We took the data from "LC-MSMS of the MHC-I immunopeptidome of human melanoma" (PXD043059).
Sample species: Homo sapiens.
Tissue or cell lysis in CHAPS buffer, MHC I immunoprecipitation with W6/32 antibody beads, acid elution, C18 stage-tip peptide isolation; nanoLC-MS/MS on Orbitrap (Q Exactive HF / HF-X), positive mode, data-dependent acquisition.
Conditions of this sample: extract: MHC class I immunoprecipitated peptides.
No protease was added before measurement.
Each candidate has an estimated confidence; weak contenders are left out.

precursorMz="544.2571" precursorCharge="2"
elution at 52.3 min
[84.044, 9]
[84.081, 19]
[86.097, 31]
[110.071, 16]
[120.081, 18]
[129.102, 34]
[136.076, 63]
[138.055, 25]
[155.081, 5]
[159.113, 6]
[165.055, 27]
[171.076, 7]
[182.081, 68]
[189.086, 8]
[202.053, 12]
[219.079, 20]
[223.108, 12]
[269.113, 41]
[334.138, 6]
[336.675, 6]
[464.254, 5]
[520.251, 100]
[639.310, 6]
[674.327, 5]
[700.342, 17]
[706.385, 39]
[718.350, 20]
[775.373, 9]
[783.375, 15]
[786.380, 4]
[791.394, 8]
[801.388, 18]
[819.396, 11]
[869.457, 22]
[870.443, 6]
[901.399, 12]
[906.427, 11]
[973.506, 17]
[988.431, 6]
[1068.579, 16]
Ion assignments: 120.081 (Imm-F); 136.076 (Imm-Y); 171.076 (int TS-H2O); 182.081 (y1); 189.086 (int TS); 269.113 (y2); 520.251 (b4); 700.342 (b6-H2O); 718.350 (b6); 801.388 (b7-H2O); 819.396 (b7); 906.427 (b8)
Peptide: RTFDPTTSY
Estimated probability: 99%
Elemental formula: C48H70N12O17; Monoisotopic mass: 1086.4982 Da; Precursor mass error: +1.3 ppm; Bond coverage: 4 of 8; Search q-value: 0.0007; From protein: Receptor-type tyrosine-protein phosphatase S (PTPRS, Q13332); Residues: 571-579; Protein's organism: Homo sapiens; Neutral mass: 1086.500 Da; Order not fixed by the main ion series: R1-D4, P5-T6